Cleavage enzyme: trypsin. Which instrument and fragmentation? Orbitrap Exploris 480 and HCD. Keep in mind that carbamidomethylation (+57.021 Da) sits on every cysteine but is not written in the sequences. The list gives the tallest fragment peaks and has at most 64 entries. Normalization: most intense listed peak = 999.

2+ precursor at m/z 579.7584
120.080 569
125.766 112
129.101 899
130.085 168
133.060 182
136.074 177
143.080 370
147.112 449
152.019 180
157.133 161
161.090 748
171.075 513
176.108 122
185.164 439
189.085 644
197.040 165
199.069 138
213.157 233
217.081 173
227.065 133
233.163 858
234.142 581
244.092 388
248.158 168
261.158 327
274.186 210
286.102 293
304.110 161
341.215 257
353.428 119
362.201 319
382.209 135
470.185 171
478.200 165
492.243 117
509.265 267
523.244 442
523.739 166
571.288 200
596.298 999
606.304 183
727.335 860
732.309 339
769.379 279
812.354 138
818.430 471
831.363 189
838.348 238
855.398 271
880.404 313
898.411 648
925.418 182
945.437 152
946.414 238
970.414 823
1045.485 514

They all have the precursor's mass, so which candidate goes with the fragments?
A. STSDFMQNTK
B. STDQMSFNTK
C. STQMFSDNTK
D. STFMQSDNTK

Answer: B
Totals of matched b and y ions: 5 for A, 10 for B, 5 for C and 5 for D.

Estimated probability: 0.99
Interpreted peaks: {"immonium F": 120.08, "y1-18": 129.10, "y1-17": 130.09, "y1": 147.11, "a2": 161.09, "b2-18": 171.08, "b2": 189.09, "y2": 248.16, "b3-18": 286.10, "b3": 304.11, "y3": 362.20, "y4-17": 492.24, "y4": 509.27, "y5": 596.30, "y6": 727.34, "y7": 855.40, "y8": 970.41}